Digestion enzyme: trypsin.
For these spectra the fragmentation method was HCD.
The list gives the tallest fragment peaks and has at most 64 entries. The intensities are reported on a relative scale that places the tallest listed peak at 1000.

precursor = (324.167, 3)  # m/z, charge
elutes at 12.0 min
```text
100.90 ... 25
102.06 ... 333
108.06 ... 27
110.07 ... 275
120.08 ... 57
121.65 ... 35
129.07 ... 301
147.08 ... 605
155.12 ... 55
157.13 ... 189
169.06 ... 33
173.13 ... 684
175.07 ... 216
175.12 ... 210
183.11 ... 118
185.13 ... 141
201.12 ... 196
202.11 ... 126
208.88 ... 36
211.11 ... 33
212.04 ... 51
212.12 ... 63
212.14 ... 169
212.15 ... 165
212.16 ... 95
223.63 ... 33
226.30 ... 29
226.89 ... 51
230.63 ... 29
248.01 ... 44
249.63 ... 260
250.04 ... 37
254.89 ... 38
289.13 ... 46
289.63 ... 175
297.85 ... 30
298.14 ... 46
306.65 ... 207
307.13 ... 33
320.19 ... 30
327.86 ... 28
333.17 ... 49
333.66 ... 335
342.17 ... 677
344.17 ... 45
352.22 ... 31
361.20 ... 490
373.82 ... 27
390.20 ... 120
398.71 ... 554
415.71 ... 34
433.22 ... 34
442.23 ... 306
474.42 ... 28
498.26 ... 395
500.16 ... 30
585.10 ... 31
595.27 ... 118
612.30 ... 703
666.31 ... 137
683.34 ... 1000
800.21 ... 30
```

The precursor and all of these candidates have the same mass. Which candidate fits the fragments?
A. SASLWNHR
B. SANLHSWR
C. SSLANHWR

SSLANHWR, option C. Matched b and y ions: 4 for A, 3 for B and 11 for C.

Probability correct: 0.99
Assigned peaks: 683.34 y5; 612.30 y4; 173.13 int SL-CO; 342.17 y5++; 147.08 a2; 398.71 y6++; 361.20 y2; 498.26 y3; 333.66 y5-NH3++; 442.23 y7++; 110.07 Imm-H; 249.63 y3++; 175.07 b2; 175.12 y1; 306.65 y4++; 201.12 int SL; 157.13 int LA-CO; 185.13 int LA; 666.31 y5-NH3; 390.20 y6-NH3++; 183.11 int SL-H2O; 595.27 y4-NH3; 298.14 y4-NH3++; 344.17 y2-NH3; 433.22 y7-H2O++